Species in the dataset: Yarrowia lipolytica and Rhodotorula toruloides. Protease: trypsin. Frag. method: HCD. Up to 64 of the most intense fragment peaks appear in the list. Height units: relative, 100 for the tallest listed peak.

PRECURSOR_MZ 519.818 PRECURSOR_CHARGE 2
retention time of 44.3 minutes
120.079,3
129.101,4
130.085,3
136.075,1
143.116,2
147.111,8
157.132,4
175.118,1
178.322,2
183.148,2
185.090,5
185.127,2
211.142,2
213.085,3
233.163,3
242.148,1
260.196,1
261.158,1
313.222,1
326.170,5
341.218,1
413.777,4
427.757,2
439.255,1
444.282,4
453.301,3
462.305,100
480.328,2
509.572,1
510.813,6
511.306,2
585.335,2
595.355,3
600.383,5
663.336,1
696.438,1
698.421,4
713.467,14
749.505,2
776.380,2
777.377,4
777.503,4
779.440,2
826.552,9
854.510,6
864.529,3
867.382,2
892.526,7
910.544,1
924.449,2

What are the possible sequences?
#1 DPLLRPSLK [0.99]

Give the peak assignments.
y1-H2O = 129.101 | y1-NH3 = 130.085 | y1 = 147.111 | PL-CO internal = 183.148 | a2 = 185.090 | PL internal = 211.142 | b2 = 213.085 | y2 = 260.196 | b3 = 326.170 | y7(2+) = 413.777 | b4 = 439.255 | y4 = 444.282 | y8-H2O(2+) = 453.301 | y8(2+) = 462.305 | PLLR internal = 480.328 | precursor-H2O(2+) = 510.813 | precursor-NH3(2+) = 511.306 | b5 = 595.355 | y5 = 600.383 | y6-NH3 = 696.438 | y6 = 713.467 | b7 = 779.440 | y7 = 826.552 | a8 = 864.529 | b8 = 892.526

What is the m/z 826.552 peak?
For m/z 826.552, the assignment is y7: the last 7 residues (LLRPSLK), charge 1+.

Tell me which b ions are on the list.
b2, b3, b4, b5, b7 and b8.